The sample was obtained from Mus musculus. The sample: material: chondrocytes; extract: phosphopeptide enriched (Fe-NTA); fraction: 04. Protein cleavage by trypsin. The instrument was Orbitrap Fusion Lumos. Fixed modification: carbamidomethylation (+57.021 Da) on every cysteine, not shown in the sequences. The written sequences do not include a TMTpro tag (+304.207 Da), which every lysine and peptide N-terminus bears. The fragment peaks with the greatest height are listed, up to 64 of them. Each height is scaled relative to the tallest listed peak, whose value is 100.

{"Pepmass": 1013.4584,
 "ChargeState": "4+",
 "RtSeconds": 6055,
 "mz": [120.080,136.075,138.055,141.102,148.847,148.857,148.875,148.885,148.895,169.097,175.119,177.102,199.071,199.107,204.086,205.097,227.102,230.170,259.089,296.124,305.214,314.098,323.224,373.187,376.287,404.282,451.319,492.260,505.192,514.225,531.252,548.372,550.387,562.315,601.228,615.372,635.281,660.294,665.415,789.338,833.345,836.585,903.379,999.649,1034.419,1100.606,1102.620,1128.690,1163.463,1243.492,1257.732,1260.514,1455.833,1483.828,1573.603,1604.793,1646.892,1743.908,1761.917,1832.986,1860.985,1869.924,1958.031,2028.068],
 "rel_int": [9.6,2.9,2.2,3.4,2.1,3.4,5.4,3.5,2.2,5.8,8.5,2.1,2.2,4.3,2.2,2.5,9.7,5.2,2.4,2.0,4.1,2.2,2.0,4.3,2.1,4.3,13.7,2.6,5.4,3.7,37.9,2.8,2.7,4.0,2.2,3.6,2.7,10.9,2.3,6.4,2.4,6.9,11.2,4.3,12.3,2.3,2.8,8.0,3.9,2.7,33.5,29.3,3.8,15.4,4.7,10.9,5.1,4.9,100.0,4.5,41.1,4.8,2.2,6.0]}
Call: VKYEEPEYDVPAFGFDS[Phospho]EPEMNEEPSGDR
Certainty: secure, 99%
Chemical formula: C163[13C]14H259N36[15N]4O64PS; Monoisotopic mass: 4049.8051 Da; Error: -0.2 ppm; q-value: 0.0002; From protein: SH3 and PX domain-containing protein 2A (Sh3pxd2a, O89032); Location: 550-578; Species: Mus musculus; Neutral mass: 4049.804 Da; Stretches of unproven order: P6-E7, A12-E18, P25-D28
Annotated peaks:
* 175.119 = y1+
* 531.252 = y5+
* 660.294 = y6+
* 789.338 = y7+
* 903.379 = y8+
* 1034.419 = y9+
* 1163.463 = y10+
* 1260.514 = y11+
* 404.282 = b1+
* 836.585 = b2+
* 999.649 = b3+
* 1128.690 = b4+
* 1257.732 = b5+
* 1483.828 = b7+
* 1646.892 = b8+
* 1761.917 = b9+
* 1860.985 = b10+
* 1958.031 = b11+
* 514.225 = y5-NH3+
* 1243.492 = y11-NH3+
* 1573.603 = y14-H3PO4+
* 1743.908 = b9-H2O+
* 376.287 = a1+
* 1455.833 = a7+
* 1832.986 = a10+
* 141.102 = PA-CO internal
* 169.097 = PA internal
* 177.102 = FG-CO internal
* 199.107 = EP-CO internal
* 205.097 = FG internal
* 227.102 = EP internal
* 373.187 = PAFG internal
* 505.192 = PEYD internal
* 601.228 = PEMNE internal
* 635.281 = PAFGFD internal
* 120.080 = imm. F
* 136.075 = imm. Y
* 305.214 = cleaved tag